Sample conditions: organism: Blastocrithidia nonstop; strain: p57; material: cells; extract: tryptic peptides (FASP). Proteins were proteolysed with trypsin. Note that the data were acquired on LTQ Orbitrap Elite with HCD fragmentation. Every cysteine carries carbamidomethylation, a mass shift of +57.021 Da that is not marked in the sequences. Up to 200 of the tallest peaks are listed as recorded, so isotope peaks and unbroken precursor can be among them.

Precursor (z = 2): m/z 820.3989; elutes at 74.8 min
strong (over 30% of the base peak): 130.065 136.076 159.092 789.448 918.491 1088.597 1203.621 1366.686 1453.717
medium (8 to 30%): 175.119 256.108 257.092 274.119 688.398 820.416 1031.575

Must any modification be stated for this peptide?
The answer is no.

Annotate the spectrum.
m/z 136.076: immonium Y
m/z 159.092: immonium W
m/z 175.119: y1
m/z 256.108: b2-H2O
m/z 274.119: b2
m/z 688.398: y6
m/z 789.448: y7
m/z 918.491: y8
m/z 1031.575: y9
m/z 1088.597: y10
m/z 1203.621: y11
m/z 1366.686: y12
m/z 1453.717: y13

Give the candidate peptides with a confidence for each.
WSYDGLETSEIALR, probability 99%

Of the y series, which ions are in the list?
y1, y6, y7, y8, y9, y10, y11, y12 and y13.

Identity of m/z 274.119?
That peak, m/z 274.119, is b2: the first 2 residues (WS), charge 1+.

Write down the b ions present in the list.
b2.